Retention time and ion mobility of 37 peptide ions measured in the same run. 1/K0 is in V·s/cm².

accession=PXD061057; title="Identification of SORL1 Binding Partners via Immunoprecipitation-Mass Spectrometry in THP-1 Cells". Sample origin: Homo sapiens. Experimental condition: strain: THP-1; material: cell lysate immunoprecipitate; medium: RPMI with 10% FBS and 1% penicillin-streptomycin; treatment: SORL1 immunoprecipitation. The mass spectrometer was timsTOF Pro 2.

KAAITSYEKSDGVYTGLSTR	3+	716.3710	16.1	0.923
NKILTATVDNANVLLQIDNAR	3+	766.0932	31.6	1.025
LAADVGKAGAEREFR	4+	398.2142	12.1	0.776
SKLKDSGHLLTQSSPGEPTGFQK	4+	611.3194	15.1	0.860
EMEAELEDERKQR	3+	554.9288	9.0	0.792
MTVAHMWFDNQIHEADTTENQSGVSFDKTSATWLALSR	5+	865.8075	35.4	1.043
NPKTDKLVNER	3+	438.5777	6.2	0.764
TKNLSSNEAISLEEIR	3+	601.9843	20.6	0.824
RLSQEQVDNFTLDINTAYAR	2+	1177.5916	27.7	1.262
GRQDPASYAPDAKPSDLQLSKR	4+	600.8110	15.6	0.859
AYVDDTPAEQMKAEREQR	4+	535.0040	12.4	0.817
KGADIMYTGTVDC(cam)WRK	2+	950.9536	19.0	1.132
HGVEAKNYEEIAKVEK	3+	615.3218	11.9	0.890
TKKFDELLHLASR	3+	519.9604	20.5	0.821
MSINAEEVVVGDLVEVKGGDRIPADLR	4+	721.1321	35.3	0.950
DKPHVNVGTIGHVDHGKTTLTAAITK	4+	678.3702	17.5	0.902
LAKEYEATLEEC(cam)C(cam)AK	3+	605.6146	14.6	0.808
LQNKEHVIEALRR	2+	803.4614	10.8	1.068
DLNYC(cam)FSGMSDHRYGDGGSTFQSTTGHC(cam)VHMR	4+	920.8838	21.6	1.058
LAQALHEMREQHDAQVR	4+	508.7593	10.5	0.820
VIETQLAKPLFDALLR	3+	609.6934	38.3	0.890
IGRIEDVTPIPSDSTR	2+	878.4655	19.3	1.088
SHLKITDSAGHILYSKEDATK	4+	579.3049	15.7	0.861
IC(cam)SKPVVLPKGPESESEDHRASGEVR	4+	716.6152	12.9	0.981
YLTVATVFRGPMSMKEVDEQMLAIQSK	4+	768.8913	36.9	0.844
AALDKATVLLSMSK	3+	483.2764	25.2	0.787
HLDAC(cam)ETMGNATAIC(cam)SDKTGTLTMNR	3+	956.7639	20.5	1.035
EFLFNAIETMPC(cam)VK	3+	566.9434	37.0	0.849
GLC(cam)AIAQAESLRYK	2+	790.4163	22.2	1.106
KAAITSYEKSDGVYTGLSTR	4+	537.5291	16.1	0.861
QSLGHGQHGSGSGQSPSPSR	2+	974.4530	5.5	1.109
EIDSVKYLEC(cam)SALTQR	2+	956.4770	24.8	1.212
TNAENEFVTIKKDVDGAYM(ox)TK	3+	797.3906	24.0	0.952
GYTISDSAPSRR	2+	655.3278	9.3	0.942
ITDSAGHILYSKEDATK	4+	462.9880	12.5	0.819
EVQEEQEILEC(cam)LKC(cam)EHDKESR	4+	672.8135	22.9	0.868
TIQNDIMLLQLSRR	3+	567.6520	29.6	0.837